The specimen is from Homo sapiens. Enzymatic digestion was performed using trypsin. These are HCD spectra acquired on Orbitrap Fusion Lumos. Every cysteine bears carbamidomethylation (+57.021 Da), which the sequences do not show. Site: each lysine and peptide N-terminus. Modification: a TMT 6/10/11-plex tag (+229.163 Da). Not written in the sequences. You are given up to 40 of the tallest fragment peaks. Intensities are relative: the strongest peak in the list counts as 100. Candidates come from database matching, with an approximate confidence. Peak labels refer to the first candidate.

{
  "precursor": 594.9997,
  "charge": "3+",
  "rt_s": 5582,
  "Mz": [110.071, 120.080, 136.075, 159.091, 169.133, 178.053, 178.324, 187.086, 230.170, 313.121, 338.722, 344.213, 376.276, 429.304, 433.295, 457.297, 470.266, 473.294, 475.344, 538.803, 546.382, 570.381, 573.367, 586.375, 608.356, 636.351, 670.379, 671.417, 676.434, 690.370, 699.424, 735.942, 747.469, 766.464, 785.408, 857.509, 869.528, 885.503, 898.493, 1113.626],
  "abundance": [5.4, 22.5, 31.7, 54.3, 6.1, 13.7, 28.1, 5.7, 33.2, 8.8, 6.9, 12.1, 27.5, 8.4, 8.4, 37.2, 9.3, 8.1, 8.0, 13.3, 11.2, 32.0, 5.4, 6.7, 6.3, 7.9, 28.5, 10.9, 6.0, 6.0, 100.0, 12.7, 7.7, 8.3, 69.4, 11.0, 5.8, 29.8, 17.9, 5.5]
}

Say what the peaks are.
136.075 → immonium Y
159.091 → immonium W
230.170 → tag ion
313.121 → y2
344.213 → b1
429.304 → a2
457.297 → b2
473.294 → internal-N[Deamidated]K
570.381 → b3
586.375 → internal-LN[Deamidated]K
670.379 → y3
699.424 → b4
735.942 → b8++
785.408 → y4
857.509 → a5
885.503 → b5
898.493 → y5

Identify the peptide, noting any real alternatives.
NLIEWLN[Deamidated]KYM, 0.99

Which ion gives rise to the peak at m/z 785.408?
The ion y4 gives the peak at m/z 785.408; it corresponds to the last 4 residues (NKYM), charge 1+.

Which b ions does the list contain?
b1, b2, b3, b4, b5 and b8.